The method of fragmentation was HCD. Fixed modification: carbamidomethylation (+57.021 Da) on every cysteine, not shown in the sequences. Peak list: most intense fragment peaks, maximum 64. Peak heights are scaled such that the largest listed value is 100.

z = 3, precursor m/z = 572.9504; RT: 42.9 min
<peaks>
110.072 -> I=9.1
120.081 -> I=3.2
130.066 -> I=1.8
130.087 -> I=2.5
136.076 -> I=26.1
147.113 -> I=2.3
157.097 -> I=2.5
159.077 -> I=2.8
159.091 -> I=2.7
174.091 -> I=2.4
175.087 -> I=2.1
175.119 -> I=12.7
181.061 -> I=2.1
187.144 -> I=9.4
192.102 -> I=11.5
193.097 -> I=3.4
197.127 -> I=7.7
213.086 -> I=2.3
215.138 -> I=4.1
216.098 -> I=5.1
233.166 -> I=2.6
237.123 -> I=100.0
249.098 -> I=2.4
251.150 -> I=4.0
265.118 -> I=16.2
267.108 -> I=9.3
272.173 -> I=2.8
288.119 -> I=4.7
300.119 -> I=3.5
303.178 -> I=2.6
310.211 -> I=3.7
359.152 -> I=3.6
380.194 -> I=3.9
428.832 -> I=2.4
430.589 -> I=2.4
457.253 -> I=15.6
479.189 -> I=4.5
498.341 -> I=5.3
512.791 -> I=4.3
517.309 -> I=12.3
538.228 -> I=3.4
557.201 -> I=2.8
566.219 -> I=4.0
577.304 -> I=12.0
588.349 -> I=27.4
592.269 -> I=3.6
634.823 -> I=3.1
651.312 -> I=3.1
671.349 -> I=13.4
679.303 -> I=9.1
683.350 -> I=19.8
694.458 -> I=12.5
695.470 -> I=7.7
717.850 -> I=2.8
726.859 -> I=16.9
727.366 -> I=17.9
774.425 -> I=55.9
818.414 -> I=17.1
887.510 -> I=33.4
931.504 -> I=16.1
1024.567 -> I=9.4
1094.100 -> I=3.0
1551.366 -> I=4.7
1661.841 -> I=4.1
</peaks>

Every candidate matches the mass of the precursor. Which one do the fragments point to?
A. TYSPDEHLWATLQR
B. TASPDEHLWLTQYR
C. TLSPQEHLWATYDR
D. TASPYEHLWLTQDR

A, TYSPDEHLWATLQR.

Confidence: 99%
Annotated peaks: 237.12 a2, 774.43 y6, 887.51 y7, 588.35 y5, 136.08 Imm-Y, 683.35 y11^2, 727.37 y12^2+i, 726.86 y12^2, 265.12 b2, 175.12 y1, 517.31 y4, 577.30 y9^2, 187.14 TL-CO internal, 1024.57 y8, 267.11 EH internal, 110.07 Imm-H, 197.13 TL-H2O internal, 479.19 PDEH internal, 512.79 y8^2, 215.14 TL internal, 251.15 HL internal, 380.19 EHL internal, 592.27 PDEHL internal, 300.12 SPD internal, 634.82 y10^2, 159.09 Imm-W, 303.18 y2, 249.10 EH-H2O internal, 213.09 PD internal